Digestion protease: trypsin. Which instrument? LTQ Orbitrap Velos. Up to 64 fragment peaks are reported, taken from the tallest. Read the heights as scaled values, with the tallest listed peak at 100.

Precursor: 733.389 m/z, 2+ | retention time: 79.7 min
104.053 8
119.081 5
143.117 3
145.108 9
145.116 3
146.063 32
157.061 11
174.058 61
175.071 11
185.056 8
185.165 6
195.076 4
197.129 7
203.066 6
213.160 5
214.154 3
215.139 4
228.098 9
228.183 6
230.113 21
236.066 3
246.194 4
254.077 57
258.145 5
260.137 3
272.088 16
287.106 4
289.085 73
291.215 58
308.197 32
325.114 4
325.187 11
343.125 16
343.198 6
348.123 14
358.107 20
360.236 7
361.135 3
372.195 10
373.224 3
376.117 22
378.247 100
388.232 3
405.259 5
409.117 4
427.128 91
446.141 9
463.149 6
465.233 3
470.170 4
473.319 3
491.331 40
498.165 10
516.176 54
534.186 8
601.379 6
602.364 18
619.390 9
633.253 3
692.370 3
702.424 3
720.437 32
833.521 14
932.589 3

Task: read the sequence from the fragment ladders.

Given a precursor m/z of 733.389 and a charge of 2+, the neutral mass equals 1464.763 Da.

With water plus a proton (19.018) as the starting point, the y ladder from the C-terminus reads:
y1 291.215: +272.197 = K(+144.10)
y2 378.247: +87.032 = S
y3 491.331: +113.084 = L/I
y4 619.390: +128.059 = Q
y5 720.437: +101.047 = T
y6 833.521: +113.084 = L/I
y7 932.589: +99.068 = V
How far from the last y ion to MH+? 533.18 = unidentified residues

Beginning at a proton (1.007), read the b ions from the N-terminus:
b1 174.058: +173.051 = M with the terminal +42.01
b2 289.085: +115.027 = D
b3 376.117: +87.032 = S
b4 463.149: +87.032 = S
b5 534.186: +71.037 = A
b6 633.253: +99.067 = V

With a calculated mass of 1464.762 Da, [Acetyl]-MDSSAVITQISK[iTRAQ4plex] is the matched peptide. The ladders do not distinguish L from I.

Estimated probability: 99%
Peak annotations: 104.053 is imm. M; 145.108 is intact tag; 146.063 is a_1; 157.061 is int SS-H2O; 174.058 is b_1; 175.071 is int SS; 185.056 is int DS-H2O; 185.165 is int VI-CO; 197.129 is int IT-H2O; 203.066 is int DS; 213.160 is int VI; 215.139 is int IT; 230.113 is int TQ; 258.145 is int SAV; 289.085 is b_2; 291.215 is y_1; 325.187 is int ITQ-H2O; 343.198 is int ITQ; 348.123 is a_3; 358.107 is b_3-H2O; 360.236 is y_2-H2O; 361.135 is int DSSA; 376.117 is b_3; 378.247 is y_2; 463.149 is b_4; 473.319 is y_3-H2O; 491.331 is y_3; 516.176 is b_5-H2O; 534.186 is b_5; 601.379 is y_4-H2O; 602.364 is y_4-NH3; 619.390 is y_4; 633.253 is b_6; 702.424 is y_5-H2O; 720.437 is y_5; 833.521 is y_6; 932.589 is y_7